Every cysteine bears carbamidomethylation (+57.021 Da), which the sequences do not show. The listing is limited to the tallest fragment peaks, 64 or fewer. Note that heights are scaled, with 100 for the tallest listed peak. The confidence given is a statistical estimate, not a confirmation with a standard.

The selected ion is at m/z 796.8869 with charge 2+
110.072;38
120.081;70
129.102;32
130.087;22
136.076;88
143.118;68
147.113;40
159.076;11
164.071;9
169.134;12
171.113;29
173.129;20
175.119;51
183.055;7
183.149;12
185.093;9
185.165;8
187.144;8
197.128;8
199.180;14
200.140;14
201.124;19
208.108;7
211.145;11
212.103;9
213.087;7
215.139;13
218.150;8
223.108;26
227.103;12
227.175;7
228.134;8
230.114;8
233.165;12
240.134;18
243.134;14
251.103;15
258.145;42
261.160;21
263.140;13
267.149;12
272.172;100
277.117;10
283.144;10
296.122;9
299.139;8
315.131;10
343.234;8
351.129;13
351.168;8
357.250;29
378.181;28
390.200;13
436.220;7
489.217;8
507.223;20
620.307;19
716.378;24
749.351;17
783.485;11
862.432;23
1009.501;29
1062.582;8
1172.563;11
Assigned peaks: {"y1 +K": 147.113, "y2 +A": 218.150, "y3 +C": 378.181, "y4 +E": 507.223, "y5 +I": 620.307, "y6 +E": 749.351, "y7 +L": 862.432, "y8 +F": 1009.501, "y9 +Y": 1172.563, "b2 +GI": 171.113, "b3 +S": 258.145, "y1-18": 129.102, "y1-17": 130.087, "y2-18": 200.140, "y2-17": 201.124, "y4-18": 489.217, "b3-18": 240.134, "a2": 143.118, "int. LE-28": 215.139, "int. SY-28": 223.108, "int. FL-28": 233.165, "int. LE": 243.134, "int. SY": 251.103, "int. FL": 261.160, "int. FLE": 390.200, "imm(F)": 120.081, "imm(Y)": 136.076}
Top candidate: GISYYFLEIECAK - secure
PTMs: only the fixed ones | Chemical formula: C74H109N15O22S | Intensity explained: 56% | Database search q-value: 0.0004 | Neutral mass: 1591.759 Da

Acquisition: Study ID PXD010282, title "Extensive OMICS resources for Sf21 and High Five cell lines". The study's record names Spodoptera frugiperda and Trichoplusia ni. Sample details: strain: Sf21; material: cells; extract: tryptic peptides, high pH reversed-phase prefractionated; method: MaxQuant Andromeda peak list, HCD FTMS. The protease here was trypsin. Processing: isotope clusters collapsed and converted to charge 1; other peaks left as measured.